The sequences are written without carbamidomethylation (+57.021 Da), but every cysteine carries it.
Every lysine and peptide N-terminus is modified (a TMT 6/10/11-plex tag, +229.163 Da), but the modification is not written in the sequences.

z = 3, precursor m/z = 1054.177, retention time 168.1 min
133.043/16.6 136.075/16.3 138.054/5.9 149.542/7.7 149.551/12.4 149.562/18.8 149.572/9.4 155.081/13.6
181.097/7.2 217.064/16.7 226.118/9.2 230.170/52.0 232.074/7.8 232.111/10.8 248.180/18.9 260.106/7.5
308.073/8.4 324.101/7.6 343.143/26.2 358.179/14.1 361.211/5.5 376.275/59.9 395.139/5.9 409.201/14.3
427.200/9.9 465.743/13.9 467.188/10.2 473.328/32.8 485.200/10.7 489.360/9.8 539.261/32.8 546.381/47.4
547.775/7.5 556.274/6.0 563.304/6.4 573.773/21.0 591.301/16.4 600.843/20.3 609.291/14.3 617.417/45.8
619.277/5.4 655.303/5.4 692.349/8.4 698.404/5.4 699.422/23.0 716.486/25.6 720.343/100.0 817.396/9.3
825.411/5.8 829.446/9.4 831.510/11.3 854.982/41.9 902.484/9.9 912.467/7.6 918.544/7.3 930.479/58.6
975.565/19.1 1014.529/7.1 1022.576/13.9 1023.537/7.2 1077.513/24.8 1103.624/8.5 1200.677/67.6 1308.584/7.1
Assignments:
376.275  y1 +K
489.360  y2 +I
546.381  y3 +G
617.417  y4 +A
716.486  y5 +V
831.510  y6 +D
918.544  y7 +S
975.565  y8 +G
1103.624  y10 +GA
1200.677  y11 +P
600.843  y11 2+
361.211  b1 +M
591.301  b3 +TE
720.343  b4 +E
817.396  b5 +P
930.479  b6 +L
1077.513  b7 +M(+15.99)
1308.584  b9 +CA
912.467  b6-H2O
563.304  a3
692.349  a4
902.484  a6
155.081  internal PG
226.118  internal PGA
232.074  internal CA
232.111  internal CV-CO
260.106  internal CV
308.073  internal M(+15.99)C
324.101  internal YC
358.179  internal PLM(+15.99)
395.139  internal CAY
485.200  internal PGAGSD
133.043  Imm-C(cam)
136.075  Imm-Y
230.170  tag ion
Best candidate: MTEEPLM(+15.99)CAYCVTEPGAGSDVAGIK
Match probability: 0.99
Chemical formula: C128[13C]8H220N30[15N]2O45S4 | Calculated mass: 3159.5002 Da | Intensity explained: 65% | Backbone bonds with an ion: 17 of 24 | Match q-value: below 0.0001 | Measured neutral mass: 3159.509 Da | Stretches of unproven order: T2-E3, C8-A9, Y10-E14, G16-A17

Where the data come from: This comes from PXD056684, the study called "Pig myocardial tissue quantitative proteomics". Material from Sus scrofa domesticus was analysed. Peptides were generated by digestion with trypsin. Fragmentation: HCD; instrument: Orbitrap Fusion.